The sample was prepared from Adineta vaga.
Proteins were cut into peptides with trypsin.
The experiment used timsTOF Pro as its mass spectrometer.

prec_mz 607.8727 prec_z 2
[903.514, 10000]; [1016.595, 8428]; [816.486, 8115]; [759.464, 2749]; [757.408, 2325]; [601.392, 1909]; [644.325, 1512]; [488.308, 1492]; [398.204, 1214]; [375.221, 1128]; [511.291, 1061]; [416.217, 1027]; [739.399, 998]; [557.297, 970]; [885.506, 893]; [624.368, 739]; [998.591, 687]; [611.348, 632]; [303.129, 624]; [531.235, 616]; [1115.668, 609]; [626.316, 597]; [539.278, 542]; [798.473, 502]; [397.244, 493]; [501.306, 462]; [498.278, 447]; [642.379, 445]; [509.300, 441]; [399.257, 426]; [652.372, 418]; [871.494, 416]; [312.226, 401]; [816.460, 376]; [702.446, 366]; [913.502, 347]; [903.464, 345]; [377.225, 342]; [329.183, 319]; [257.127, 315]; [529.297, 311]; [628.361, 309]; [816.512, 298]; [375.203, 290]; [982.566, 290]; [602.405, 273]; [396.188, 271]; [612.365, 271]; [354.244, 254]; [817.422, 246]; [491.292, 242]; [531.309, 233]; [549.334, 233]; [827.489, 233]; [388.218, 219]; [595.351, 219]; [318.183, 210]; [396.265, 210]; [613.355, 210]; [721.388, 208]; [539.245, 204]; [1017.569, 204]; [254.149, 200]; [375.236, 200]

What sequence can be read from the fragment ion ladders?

The precursor, m/z 607.8727 with charge state 2+, has neutral mass 1213.731 Da.

Series: y; read from: C-terminus; start: water plus a proton (19.018):
y? 375.221: +356.203 = an unread stretch
y? 488.308: +113.087 = L/I
y? 601.392: +113.084 = L/I
y? 702.446: +101.054 = T
y? 759.464: +57.018 = G
y? 816.486: +57.022 = G
y? 903.514: +87.028 = S
y? 1016.595: +113.081 = L/I
y? 1115.668: +99.073 = V
Delta mass, final y ion to intact peptide (MH+): 99.07 = V

Series: b; read from: N-terminus; start: a proton (1.007):
b? 312.226: +311.219 = an unread stretch
b? 399.257: +87.031 = S

Combined: VVLSGGTLL<356.203>. These steps give only the mass of each gap. L is written for L/I.

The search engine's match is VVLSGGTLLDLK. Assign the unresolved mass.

356.203 = DLK (calculated 356.206)
Peptide mass: 1213.728 Da (calculated).

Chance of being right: 99%
Fragment ions:
903.514	y(9)
1016.595	y(10)
816.486	y(8)
759.464	y(7)
601.392	y(5)
488.308	y(4)
375.221	y(3)
885.506	y(9)-18
998.591	y(10)-18
303.129	internal SGGT
1115.668	y(11)
798.473	y(8)-18
399.257	b(4)
312.226	b(3)
702.446	y(6)
329.183	internal GGTL
549.334	y(11)-18^2